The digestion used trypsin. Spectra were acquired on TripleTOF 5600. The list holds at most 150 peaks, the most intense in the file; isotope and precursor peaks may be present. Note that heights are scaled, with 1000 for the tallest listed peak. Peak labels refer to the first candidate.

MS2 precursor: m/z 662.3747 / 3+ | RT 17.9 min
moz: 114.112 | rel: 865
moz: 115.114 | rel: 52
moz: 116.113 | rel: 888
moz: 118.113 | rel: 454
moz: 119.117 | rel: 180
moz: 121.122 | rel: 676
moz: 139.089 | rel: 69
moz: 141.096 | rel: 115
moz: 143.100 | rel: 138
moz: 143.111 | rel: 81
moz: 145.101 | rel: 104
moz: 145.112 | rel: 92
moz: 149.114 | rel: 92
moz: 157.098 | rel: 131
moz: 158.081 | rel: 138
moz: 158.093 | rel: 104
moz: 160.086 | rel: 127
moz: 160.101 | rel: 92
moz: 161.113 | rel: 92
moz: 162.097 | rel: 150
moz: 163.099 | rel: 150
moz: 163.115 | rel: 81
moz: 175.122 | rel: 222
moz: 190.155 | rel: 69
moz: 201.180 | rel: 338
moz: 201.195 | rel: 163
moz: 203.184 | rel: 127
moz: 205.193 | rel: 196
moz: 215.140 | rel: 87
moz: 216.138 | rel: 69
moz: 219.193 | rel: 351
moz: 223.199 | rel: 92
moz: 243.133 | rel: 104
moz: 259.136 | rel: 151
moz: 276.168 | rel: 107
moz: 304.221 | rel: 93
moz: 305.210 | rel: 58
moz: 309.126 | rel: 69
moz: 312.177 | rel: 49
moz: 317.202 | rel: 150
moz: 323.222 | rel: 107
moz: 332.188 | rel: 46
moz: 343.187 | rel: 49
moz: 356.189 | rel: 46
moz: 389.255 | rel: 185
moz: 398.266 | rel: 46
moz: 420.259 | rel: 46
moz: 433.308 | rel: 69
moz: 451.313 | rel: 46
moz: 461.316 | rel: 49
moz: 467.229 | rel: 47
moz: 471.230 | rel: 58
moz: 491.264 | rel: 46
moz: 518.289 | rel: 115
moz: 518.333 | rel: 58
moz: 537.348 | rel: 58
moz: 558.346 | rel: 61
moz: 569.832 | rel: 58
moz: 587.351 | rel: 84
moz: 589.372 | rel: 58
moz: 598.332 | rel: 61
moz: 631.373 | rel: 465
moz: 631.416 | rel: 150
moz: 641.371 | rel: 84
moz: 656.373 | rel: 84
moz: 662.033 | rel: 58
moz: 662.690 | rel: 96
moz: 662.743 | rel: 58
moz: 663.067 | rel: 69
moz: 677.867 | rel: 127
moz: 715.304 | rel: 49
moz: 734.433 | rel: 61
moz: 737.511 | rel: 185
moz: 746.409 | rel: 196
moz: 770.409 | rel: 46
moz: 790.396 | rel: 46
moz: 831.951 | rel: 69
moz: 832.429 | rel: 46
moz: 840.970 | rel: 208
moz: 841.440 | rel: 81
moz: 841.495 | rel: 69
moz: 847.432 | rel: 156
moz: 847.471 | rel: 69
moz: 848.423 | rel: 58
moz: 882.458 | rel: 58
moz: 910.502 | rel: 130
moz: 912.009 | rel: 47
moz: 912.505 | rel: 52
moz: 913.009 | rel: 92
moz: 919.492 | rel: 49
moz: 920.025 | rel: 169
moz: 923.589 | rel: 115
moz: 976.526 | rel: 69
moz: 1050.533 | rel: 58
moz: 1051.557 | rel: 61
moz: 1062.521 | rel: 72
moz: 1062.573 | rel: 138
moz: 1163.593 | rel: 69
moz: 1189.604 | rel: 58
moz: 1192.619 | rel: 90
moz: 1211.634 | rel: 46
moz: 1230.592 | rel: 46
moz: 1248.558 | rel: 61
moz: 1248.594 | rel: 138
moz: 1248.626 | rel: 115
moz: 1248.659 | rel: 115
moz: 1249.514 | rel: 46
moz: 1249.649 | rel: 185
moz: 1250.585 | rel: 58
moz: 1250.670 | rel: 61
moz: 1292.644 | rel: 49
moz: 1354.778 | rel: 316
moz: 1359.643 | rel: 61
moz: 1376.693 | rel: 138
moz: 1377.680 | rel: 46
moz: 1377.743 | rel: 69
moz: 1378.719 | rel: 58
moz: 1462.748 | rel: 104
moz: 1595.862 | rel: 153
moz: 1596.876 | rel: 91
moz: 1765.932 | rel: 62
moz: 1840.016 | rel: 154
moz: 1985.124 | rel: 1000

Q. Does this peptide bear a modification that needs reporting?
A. Yes, report an iTRAQ 8-plex tag on the N-terminus and an iTRAQ 8-plex tag on K1.

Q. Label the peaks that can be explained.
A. {"175.122": "y1", "276.168": "y2", "389.255": "y3", "518.289": "y4", "631.373": "y5", "746.409": "y6", "847.432": "y7", "1062.521": "y9", "1248.594": "y11", "737.511": "b1", "923.589": "b3", "569.832": "b5^2", "677.867": "b7^2", "158.093": "y1-NH3", "259.136": "y2-NH3", "1230.592": "y11-H2O", "656.373": "p-H2O^3", "305.210": "cleaved tag", "114.112": "tag reporter", "115.114": "tag reporter", "116.113": "tag reporter", "118.113": "tag reporter", "119.117": "tag reporter", "121.122": "tag reporter"}

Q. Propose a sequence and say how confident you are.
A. [+304.2054]-K[+304.2054]GESQTDIEITR (prob. 99%)

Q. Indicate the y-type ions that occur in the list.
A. y1, y2, y3, y4, y5, y6, y7, y9 and y11.

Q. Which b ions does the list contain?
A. b1, b3, b5 and b7.

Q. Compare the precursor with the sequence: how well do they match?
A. The error is -1.4 ppm, given a calculated m/z of 662.3756.